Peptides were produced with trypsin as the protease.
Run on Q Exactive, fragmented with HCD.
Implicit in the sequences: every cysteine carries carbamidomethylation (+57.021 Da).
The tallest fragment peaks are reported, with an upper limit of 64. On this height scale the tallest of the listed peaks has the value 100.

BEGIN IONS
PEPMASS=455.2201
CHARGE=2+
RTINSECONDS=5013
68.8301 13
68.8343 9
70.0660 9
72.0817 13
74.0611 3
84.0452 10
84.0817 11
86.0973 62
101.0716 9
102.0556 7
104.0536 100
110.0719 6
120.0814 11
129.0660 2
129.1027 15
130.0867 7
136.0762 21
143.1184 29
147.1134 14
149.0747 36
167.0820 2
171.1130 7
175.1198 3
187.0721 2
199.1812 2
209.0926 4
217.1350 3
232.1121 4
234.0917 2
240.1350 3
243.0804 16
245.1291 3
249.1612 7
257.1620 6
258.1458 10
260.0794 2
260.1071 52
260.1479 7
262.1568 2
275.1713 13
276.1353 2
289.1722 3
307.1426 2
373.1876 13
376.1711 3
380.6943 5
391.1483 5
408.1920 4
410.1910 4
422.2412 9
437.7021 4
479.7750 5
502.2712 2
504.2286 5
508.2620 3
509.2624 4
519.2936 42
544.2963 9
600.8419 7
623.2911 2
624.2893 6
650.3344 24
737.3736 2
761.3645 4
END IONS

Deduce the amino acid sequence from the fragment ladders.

Given a precursor m/z of 455.2201 and a charge of 2+, the neutral mass equals 908.426 Da.

The y-ion series, read from the C-terminus, with a start of 19.018 (water plus a proton):
y1 147.1134: +128.0956 = K
y2 275.1713: +128.0579 = Q
y3 422.2412: +147.0699 = F
y4 519.2936: +97.0524 = P
y5 650.3344: +131.0408 = M
Final y -> MH+: 259.10 = tentatively C(+57.02) + V, or M + Q, order unknown

b ions read from the N-terminal end; the starting point is a proton (1.007):
b2 260.1071: +259.0998 = tentatively C(+57.02) + V, or M + Q, order unknown
b3 391.1483: +131.0412 = M

Combined: [259.0998]MPFQK. These steps give only the mass of each gap.

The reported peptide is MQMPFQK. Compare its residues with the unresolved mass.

- MQ: calculated 259.099, observed 259.0998
Calculated mass 908.425 Da; observed 908.426 Da.

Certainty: 99%
Annotated peaks:
| m/z | ion |
|---|---|
| 70.07 | Imm-P |
| 84.05 | Imm-Q-NH3 |
| 84.08 | Imm-K-NH3 |
| 101.07 | Imm-Q |
| 104.05 | Imm-M |
| 120.08 | Imm-F |
| 129.10 | y1-H2O |
| 130.09 | y1-NH3 |
| 147.11 | y1 |
| 217.14 | PF-CO internal |
| 232.11 | a2 |
| 243.08 | b2-NH3 |
| 245.13 | PF internal |
| 257.16 | y2-H2O |
| 258.15 | y2-NH3 |
| 260.11 | b2 |
| 260.15 | y4^2 |
| 275.17 | y2 |
| 276.14 | FQ internal |
| 373.19 | PFQ internal |
| 376.17 | MPF internal |
| 391.15 | b3 |
| 422.24 | y3 |
| 502.27 | y4-NH3 |
| 504.23 | QMPF internal |
| 519.29 | y4 |
| 650.33 | y5 |
| 761.36 | y6-NH3 |